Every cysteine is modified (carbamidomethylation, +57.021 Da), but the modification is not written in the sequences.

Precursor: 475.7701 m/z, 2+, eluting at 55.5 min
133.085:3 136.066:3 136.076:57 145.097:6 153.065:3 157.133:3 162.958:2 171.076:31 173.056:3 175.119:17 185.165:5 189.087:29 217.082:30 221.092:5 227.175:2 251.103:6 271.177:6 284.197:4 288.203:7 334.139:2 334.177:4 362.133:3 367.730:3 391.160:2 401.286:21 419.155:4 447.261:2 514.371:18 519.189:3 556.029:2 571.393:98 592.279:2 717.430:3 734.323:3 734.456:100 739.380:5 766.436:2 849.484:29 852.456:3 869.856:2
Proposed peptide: TDYGLLIR
Probability correct: 99%
Formula: C43H71N11O13
Monoisotopic mass: 949.5233 Da
Share of listed intensity explained: 82%
Backbone bonds with an ion: 7 of 7
Measured neutral mass: 949.526 Da
Matched peaks:
136.076 Imm-Y
175.119 y1
189.087 a2
217.082 b2
221.092 internal YG
227.175 internal LL
271.177 y2-17
284.197 internal GLL
288.203 y2
334.177 internal YGL
362.133 b3-18
367.730 y6^2
401.286 y3
419.155 b4-18
447.261 internal YGLL
514.371 y4
571.393 y5
717.430 y6-17
734.456 y6
849.484 y7

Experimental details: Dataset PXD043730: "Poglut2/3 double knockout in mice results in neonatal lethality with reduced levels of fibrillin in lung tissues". Organism of origin: Mus musculus. Enzymatic digestion was performed using trypsin. Mass spectrometer Q Exactive, fragmentation HCD.